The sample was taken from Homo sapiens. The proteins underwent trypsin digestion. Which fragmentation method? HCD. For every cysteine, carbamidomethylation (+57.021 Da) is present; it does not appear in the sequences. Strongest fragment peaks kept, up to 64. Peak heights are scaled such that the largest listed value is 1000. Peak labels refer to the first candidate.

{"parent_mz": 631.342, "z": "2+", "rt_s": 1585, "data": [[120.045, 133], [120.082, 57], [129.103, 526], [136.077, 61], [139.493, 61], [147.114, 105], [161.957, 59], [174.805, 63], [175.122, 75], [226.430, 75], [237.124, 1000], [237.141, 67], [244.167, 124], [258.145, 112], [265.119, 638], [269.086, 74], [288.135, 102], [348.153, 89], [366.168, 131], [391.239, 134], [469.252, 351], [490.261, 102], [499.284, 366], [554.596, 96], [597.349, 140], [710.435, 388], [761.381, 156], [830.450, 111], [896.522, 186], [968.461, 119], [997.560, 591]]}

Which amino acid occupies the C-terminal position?
It is lysine (K).

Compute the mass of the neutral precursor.
The expression (m/z − 1.00728) × 2 evaluates to 1260.669 Da.

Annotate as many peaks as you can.
147.114  y1
469.252  y4
597.349  y5
710.435  y6
896.522  y7
997.560  y8
499.284  y8^2+
265.119  b2
366.168  b3
129.103  y1-18
258.145  y2-17
348.153  b3-18
237.124  a2
288.135  int(TW)
136.077  immonium Y

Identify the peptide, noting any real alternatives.
TYTWLKGHQK
ID confidence: confident, 99%
Not ruled out: none found

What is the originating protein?
CD109 antigen (CD109, Q6YHK3), residues 1013 to 1022.

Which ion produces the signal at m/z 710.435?
m/z 710.435 corresponds to y6, i.e. the last 6 residues (LKGHQK), charge 1+.

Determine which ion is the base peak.
That peak, m/z 237.124, is a2: the first 2 residues (TY), charge 1+, minus CO.